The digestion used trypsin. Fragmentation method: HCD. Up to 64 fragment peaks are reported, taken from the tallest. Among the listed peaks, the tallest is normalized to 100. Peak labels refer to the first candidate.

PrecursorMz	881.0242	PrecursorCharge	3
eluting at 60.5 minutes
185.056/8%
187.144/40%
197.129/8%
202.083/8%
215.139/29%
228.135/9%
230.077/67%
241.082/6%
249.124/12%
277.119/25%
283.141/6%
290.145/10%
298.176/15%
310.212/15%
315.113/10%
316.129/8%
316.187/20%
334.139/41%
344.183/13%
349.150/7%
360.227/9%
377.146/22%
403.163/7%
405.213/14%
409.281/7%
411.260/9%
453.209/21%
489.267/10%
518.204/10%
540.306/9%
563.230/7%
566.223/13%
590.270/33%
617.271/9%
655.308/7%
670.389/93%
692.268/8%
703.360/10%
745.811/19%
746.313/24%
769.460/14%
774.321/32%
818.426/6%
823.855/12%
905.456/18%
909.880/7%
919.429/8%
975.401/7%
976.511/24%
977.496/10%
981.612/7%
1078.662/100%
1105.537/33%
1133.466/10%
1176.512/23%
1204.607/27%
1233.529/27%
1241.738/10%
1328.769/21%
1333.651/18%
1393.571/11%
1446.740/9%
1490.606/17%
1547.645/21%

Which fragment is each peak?
290.145 is y_2+ +DR, 453.209 is y_3+ +Y, 590.270 is y_4+ +H, 919.429 is y_7+ +SEI, 1176.512 is y_9+ +PC[+57.0215], 1233.529 is y_10+ +G, 617.271 is y_10++, 1393.571 is y_11+ +C[+57.0215], 1490.606 is y_12+ +P, 745.811 is y_12++, 1547.645 is y_13+ +G, 774.321 is y_13++, 823.855 is y_14++ +V, 909.880 is y_16++ +GD, 975.401 is y_17++ +M, 230.077 is b_2+ +DN, 377.146 is b_3+ +F, 563.230 is b_4+ +W, 692.268 is b_5+ +E, 202.083 is a_2+, 349.150 is a_3+, 315.113 is internal GPC[+57.0215], 403.163 is internal MGDV, 746.313 is y_12++ isotope

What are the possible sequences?
DNFWEMGDVGPC[+57.0215]GPC[+57.0215]SEIHYDR (prob. 99%)
Likely also present: TITLEVEASDTIENVK, charge 2, m/z 881.46; its peaks: 215.139 is b_2+, 316.187 is b_3+, 360.227 is y_3+, 489.267 is y_4+, 818.426 is y_7+, 905.456 is y_8+, 1105.537 is y_10+, 1204.607 is y_11+, 1333.651 is y_12+, 1446.740 is y_13+